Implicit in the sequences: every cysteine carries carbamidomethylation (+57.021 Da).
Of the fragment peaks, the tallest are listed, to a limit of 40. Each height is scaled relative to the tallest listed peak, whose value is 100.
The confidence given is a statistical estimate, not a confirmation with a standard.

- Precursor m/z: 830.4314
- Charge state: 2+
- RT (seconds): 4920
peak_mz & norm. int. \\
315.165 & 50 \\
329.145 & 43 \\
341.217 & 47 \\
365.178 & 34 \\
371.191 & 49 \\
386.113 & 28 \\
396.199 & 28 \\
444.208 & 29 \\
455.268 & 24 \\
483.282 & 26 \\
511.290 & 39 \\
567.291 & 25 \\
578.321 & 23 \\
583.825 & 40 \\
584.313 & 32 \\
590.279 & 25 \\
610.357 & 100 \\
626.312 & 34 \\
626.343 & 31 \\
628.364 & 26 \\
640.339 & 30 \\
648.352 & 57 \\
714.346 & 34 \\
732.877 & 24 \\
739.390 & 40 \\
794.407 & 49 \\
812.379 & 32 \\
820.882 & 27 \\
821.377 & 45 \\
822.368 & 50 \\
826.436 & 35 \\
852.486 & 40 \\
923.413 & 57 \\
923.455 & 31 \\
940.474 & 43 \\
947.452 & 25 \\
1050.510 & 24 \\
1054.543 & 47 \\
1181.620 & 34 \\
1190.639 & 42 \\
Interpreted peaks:
610.36 → b6
315.17 → b3
794.41 → b8-NH3
371.19 → LEQ internal
329.15 → EQA internal
940.47 → b9
511.29 → b5
365.18 → y3
626.31 → PVVSNE internal
923.46 → b9-NH3
444.21 → SNEL internal
590.28 → y5-NH3
1050.51 → y9
Possible sequences: {"NLSPVVSNELLEQAF": 0.90}
Modified residues: none
Intensity explained: 37%
Backbone bonds with an ion: 5 of 14
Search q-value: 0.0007
Source protein: Paraspeckle component 1 (PSPC1, Q8WXF1)
Precursor neutral mass: 1658.848 Da
Termini: one end was not made by the enzyme
Order not shown by the fragments: N1-S3, P4-V5, S7-E9, L10-E12, Q13-F15

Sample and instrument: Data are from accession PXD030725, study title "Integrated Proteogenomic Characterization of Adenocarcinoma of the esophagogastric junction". The sample originates from Homo sapiens. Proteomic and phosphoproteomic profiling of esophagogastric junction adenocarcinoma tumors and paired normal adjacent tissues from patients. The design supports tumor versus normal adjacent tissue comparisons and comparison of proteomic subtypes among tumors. Experimental condition: material: esophagogastric junction tissue. Digestion of the proteins employed trypsin. Source instrument: autoflex.